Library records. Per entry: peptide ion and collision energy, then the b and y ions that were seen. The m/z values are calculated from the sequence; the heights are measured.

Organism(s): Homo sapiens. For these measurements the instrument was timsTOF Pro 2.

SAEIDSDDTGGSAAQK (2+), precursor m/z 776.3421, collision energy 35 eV
BEGIN PEAKS
peak 1405.571 / 45 <b15>,
peak 1277.513 / 23 <b14>,
peak 1264.565 / 27 <y13>,
peak 1151.481 / 11 <y12>,
peak 1036.454 / 63 <y11>,
peak 949.422 / 35 <y10>,
peak 934.364 / 55 <b9>,
peak 834.395 / 12 <y9>,
peak 719.368 / 74 <y8>,
peak 618.321 / 12 <y7>,
peak 561.299 / 28 <y6>,
peak 516.230 / 85 <b5>,
peak 504.278 / 40 <y5>,
peak 401.203 / 51 <b4>,
peak 346.208 / 27 <y3>,
peak 288.119 / 78 <b3>,
peak 275.171 / 100 <y2>
END PEAKS

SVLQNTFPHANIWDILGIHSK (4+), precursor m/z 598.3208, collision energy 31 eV
BEGIN PEAKS
peak 1600.859 / 14 <y14>,
peak 1068.584 / 30 <y9>,
peak 982.013 / 33 <y17^2>,
peak 882.504 / 14 <y8>,
peak 767.477 / 30 <y7>,
peak 752.407 / 26 <y13^2>,
peak 654.393 / 100 <y6>,
peak 542.293 / 12 <b5>,
peak 541.309 / 32 <y5>,
peak 534.795 / 48 <y9^2>,
peak 512.764 / 98 <b9^2>,
peak 484.288 / 14 <y4>,
peak 371.204 / 79 <y3>,
peak 327.700 / 63 <y6^2>
END PEAKS

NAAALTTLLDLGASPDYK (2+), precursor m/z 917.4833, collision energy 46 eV
BEGIN PEAKS
peak 1577.842 / 14 <y15>,
peak 1506.805 / 15 <y14>,
peak 1393.721 / 32 <y13>,
peak 1292.673 / 14 <y12>,
peak 1191.626 / 14 <y11>,
peak 1097.620 / 35 <b11>,
peak 1078.542 / 14 <y10>,
peak 965.457 / 15 <y9>,
peak 850.430 / 55 <y8>,
peak 737.346 / 100 <y7>,
peak 680.325 / 20 <y6>,
peak 609.288 / 34 <y5>,
peak 522.256 / 61 <y4>,
peak 441.246 / 15 <b5>,
peak 425.203 / 49 <y3>,
peak 328.162 / 76 <b4>,
peak 310.176 / 69 <y2>,
peak 257.124 / 58 <b3>
END PEAKS

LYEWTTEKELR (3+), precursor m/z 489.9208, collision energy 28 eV
BEGIN PEAKS
peak 1062.558 / 52 <y8>,
peak 876.479 / 81 <y7>,
peak 775.431 / 100 <y6>,
peak 674.383 / 56 <y5>,
peak 596.304 / 53 <y9^2>,
peak 545.341 / 24 <y4>,
peak 531.783 / 51 <y8^2>,
peak 438.743 / 76 <y7^2>,
peak 417.246 / 33 <y3>,
peak 288.203 / 64 <y2>
END PEAKS

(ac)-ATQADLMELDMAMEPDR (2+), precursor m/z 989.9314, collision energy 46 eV
BEGIN PEAKS
peak 1636.702 / 31 <y14>,
peak 1565.664 / 49 <y13>,
peak 1450.637 / 49 <y12>,
peak 1337.553 / 64 <y11>,
peak 1332.581 / 21 <b12>,
peak 1261.544 / 32 <b11>,
peak 1206.513 / 21 <y10>,
peak 1130.503 / 21 <b10>,
peak 1077.470 / 25 <y9>,
peak 1015.477 / 37 <b9>,
peak 964.386 / 29 <y8>,
peak 902.392 / 40 <b8>,
peak 849.359 / 34 <y7>,
peak 773.350 / 34 <b7>,
peak 718.319 / 60 <y6>,
peak 647.282 / 48 <y5>,
peak 642.309 / 60 <b6>,
peak 529.225 / 79 <b5>,
peak 516.241 / 100 <y4>,
peak 414.198 / 21 <b4>,
peak 387.199 / 61 <y3>,
peak 343.161 / 31 <b3>
END PEAKS

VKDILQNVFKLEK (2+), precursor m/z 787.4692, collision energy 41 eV
BEGIN PEAKS
peak 1346.768 / 32 <y11>,
peak 1298.783 / 12 <b11>,
peak 1231.741 / 61 <y10>,
peak 1185.699 / 11 <b10>,
peak 1118.657 / 89 <y9>,
peak 1057.604 / 32 <b9>,
peak 1005.573 / 63 <y8>,
peak 910.536 / 22 <b8>,
peak 877.514 / 43 <y7>,
peak 811.467 / 23 <b7>,
peak 763.471 / 63 <y6>,
peak 697.424 / 57 <b6>,
peak 664.403 / 62 <y5>,
peak 569.366 / 59 <b5>,
peak 517.334 / 66 <y4>,
peak 456.282 / 52 <b4>,
peak 389.239 / 61 <y3>,
peak 343.198 / 56 <b3>,
peak 276.155 / 36 <y2>,
peak 228.171 / 100 <b2>
END PEAKS

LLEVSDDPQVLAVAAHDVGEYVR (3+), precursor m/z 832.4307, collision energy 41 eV
BEGIN PEAKS
peak 1626.860 / 11 <y15>,
peak 1498.801 / 53 <y14>,
peak 1399.733 / 27 <y13>,
peak 1286.649 / 78 <y12>,
peak 1215.612 / 13 <y11>,
peak 1135.058 / 12 <y21^2>,
peak 1116.543 / 49 <y10>,
peak 1070.537 / 47 <y20^2>,
peak 1045.506 / 79 <y9>,
peak 1021.003 / 50 <y19^2>,
peak 997.484 / 10 <b9>,
peak 977.487 / 66 <y18^2>,
peak 974.469 / 48 <y8>,
peak 919.973 / 13 <y17^2>,
peak 862.460 / 78 <y16^2>,
peak 837.410 / 86 <y7>,
peak 772.372 / 66 <b7>,
peak 749.904 / 40 <y14^2>,
peak 722.383 / 38 <y6>,
peak 700.370 / 69 <y13^2>,
peak 643.828 / 63 <y12^2>,
peak 623.315 / 92 <y5>,
peak 608.309 / 24 <y11^2>,
peak 558.775 / 62 <y10^2>,
peak 542.318 / 83 <b5>,
peak 487.738 / 63 <y8^2>,
peak 455.286 / 67 <b4>,
peak 437.251 / 49 <y3>,
peak 356.218 / 100 <b3>,
peak 227.175 / 96 <b2>
END PEAKS

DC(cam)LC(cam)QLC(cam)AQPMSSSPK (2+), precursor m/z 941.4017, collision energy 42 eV
BEGIN PEAKS
peak 1551.606 / 11 <b13>,
peak 1493.655 / 37 <y13>,
peak 1333.624 / 20 <y12>,
peak 1246.501 / 39 <b10>,
peak 1205.565 / 21 <y11>,
peak 1149.449 / 39 <b9>,
peak 1092.481 / 58 <y10>,
peak 1021.390 / 25 <b8>,
peak 950.353 / 10 <b7>,
peak 932.451 / 30 <y9>,
peak 861.413 / 54 <y8>,
peak 790.322 / 90 <b6>,
peak 733.355 / 100 <y7>,
peak 677.238 / 54 <b5>,
peak 636.302 / 20 <y6>,
peak 549.180 / 52 <b4>,
peak 505.262 / 74 <y5>,
peak 418.230 / 67 <y4>,
peak 389.149 / 69 <b3>,
peak 331.198 / 11 <y3>,
peak 276.065 / 47 <b2>
END PEAKS

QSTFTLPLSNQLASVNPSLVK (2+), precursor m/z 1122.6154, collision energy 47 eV
BEGIN PEAKS
peak 1566.885 / 22 <y15>,
peak 1401.737 / 33 <b13>,
peak 1155.673 / 33 <y11>,
peak 1089.557 / 14 <b10>,
peak 1027.615 / 32 <y10>,
peak 975.515 / 64 <b9>,
peak 914.531 / 14 <y9>,
peak 843.493 / 81 <y8>,
peak 678.346 / 55 <b6>,
peak 657.393 / 100 <y6>,
peak 565.262 / 62 <b5>,
peak 543.350 / 42 <y5>
END PEAKS

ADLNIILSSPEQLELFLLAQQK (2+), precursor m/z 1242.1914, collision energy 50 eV
BEGIN PEAKS
peak 1643.900 / 45 <y14>,
peak 1636.879 / 50 <b15>,
peak 1556.868 / 23 <y13>,
peak 1202.714 / 13 <y10>,
peak 1153.610 / 17 <b11>,
peak 1089.630 / 29 <y9>,
peak 960.588 / 36 <y8>,
peak 927.515 / 7 <b9>,
peak 847.504 / 6 <y7>,
peak 840.483 / 29 <b8>,
peak 753.451 / 64 <b7>,
peak 700.435 / 21 <y6>,
peak 640.366 / 47 <b6>,
peak 587.351 / 50 <y5>,
peak 527.282 / 100 <b5>,
peak 474.267 / 37 <y4>,
peak 414.198 / 33 <b4>,
peak 403.230 / 6 <y3>
END PEAKS